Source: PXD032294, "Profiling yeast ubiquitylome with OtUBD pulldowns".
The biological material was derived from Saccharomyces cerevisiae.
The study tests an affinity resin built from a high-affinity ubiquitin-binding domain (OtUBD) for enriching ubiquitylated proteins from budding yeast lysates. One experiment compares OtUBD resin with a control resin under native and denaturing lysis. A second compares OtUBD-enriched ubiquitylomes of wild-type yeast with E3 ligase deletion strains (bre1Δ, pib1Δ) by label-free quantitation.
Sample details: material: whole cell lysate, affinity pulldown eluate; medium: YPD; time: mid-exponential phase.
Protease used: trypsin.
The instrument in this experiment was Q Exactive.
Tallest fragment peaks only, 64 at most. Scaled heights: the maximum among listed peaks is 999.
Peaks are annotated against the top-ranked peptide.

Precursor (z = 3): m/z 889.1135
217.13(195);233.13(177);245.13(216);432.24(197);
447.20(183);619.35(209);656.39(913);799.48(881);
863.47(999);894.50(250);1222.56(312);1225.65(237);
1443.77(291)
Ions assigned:
656.39 y6
894.50 y8 +TH
1225.65 y11 +TMV
1443.77 y13 +FA
447.20 b3 +YPW
1222.56 b11
233.13 a2
Possible sequences:
1. YPWWYGGAAGIFATMVTHPLDLAK 0.60
Precursor neutral mass: 2664.319 Da